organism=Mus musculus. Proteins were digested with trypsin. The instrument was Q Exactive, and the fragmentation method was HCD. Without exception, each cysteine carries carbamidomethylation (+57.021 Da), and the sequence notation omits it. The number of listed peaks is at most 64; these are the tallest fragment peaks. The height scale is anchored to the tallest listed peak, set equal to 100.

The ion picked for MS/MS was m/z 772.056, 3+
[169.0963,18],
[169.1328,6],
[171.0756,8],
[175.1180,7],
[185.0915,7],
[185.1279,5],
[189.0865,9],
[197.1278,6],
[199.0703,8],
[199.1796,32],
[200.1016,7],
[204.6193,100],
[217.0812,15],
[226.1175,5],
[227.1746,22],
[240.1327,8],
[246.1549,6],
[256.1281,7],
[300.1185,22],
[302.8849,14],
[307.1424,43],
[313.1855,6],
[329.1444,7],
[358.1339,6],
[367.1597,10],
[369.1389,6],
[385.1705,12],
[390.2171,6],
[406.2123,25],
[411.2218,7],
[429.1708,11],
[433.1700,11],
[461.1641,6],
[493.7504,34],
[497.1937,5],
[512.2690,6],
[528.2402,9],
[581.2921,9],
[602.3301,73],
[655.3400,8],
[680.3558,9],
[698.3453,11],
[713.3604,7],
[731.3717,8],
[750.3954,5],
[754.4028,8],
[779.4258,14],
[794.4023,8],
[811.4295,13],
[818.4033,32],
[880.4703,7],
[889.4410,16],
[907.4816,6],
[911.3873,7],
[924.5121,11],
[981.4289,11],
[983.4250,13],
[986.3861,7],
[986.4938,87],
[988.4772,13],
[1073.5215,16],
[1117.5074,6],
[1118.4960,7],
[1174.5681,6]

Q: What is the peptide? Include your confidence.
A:
#1 IIAQNDVGLSETSPASEPVVCK	99%

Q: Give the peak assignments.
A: 169.0963 PA internal, 169.1328 PV-28 internal, 171.0756 TS-18 internal, 185.0915 SP internal, 185.1279 IA internal, 189.0865 TS internal, 197.1278 PV internal, 199.0703 SE-18 internal, 199.1796 a2, 200.1016 AQ internal, 217.0812 SE internal, 227.1746 b2, 256.1281 SPA internal, 307.1424 y2, 313.1855 IAQ internal, 329.1444 NDV internal, 358.1339 QND internal, 385.1705 PASE internal, 406.2123 y3, 429.1708 AQND internal, 493.7504 y9^2+, 581.2921 PASEPV internal, 602.3301 y5, 655.3400 b6, 713.3604 y6-18, 731.3717 y6, 754.4028 b7, 794.4023 b8-17, 811.4295 b8, 818.4033 y7, 889.4410 y8, 907.4816 b9-17, 924.5121 b9, 986.4938 y9, 1073.5215 y10, 1174.5681 y11

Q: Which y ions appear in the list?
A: y2, y3, y5, y6, y7, y8, y9, y10 and y11.

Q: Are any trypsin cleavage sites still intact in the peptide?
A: It has none.

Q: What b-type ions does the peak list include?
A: b2, b6, b7, b8 and b9.